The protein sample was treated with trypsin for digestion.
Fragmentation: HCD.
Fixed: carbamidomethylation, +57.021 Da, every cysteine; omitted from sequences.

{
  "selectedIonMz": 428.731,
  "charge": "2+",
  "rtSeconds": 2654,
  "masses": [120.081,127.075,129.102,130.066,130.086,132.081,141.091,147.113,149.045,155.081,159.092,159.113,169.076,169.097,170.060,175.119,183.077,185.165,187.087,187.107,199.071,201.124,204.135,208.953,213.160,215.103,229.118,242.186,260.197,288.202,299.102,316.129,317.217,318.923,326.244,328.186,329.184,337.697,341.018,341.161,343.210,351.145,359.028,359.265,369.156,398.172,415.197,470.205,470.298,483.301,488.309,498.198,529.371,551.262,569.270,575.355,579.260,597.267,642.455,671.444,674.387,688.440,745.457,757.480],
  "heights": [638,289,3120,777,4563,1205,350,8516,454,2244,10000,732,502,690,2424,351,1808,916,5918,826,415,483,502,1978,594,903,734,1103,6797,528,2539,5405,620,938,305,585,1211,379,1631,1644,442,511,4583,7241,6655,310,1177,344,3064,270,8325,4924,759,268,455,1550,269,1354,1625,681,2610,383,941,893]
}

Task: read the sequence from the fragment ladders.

Precursor (2+) at m/z 428.731: neutral mass 855.447 Da.

From a start of water plus a proton (19.018), the y ions read from the C-terminal end:
y1 147.113: +128.095 = K
y2 260.197: +113.084 = L/I
y3 359.265: +99.068 = V
y4 488.309: +129.044 = E
y5 674.387: +186.078 = W
From the last y ion to the intact peptide (MH+): 182.07 = a gap, left open

b ladder, starting at 1.007 for a proton, read from the N-terminus:
b? 183.077: +182.070 = a gap, left open
b? 369.156: +186.079 = W
b? 498.198: +129.042 = E
b? 597.267: +99.069 = V
Step from the final b ion to the whole peptide (MH+ - H2O): 241.18 = tentatively K + L/I, order unknown

From these steps alone: [182.070 Da]WEVLK. I and L are not distinguished.

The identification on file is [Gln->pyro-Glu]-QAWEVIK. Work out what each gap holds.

[Gln->pyro-Glu]-QA accounts for the 182.070 gap (calc. 182.069).
Its calculated mass is 855.449 Da, and the precursor gives 855.447.

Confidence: 0.99
Fragment assignments:
m/z 129.102: y1-H2O+
m/z 130.086: y1-NH3+
m/z 147.113: y1+
m/z 155.081: a2+
m/z 159.092: W immonium
m/z 183.077: b2+
m/z 185.165: internal-VI-CO
m/z 201.124: internal-EV-CO
m/z 213.160: internal-VI
m/z 229.118: internal-EV
m/z 242.186: y2-H2O+
m/z 260.197: y2+
m/z 316.129: internal-WE
m/z 329.184: y5-NH3++
m/z 337.697: y5++
m/z 341.161: a3+
m/z 351.145: b3-H2O+
m/z 359.265: y3+
m/z 369.156: b3+
m/z 415.197: internal-WEV
m/z 470.205: a4+
m/z 470.298: y4-H2O+
m/z 488.309: y4+
m/z 498.198: b4+
m/z 569.270: a5+
m/z 579.260: b5-H2O+
m/z 597.267: b5+
m/z 674.387: y5+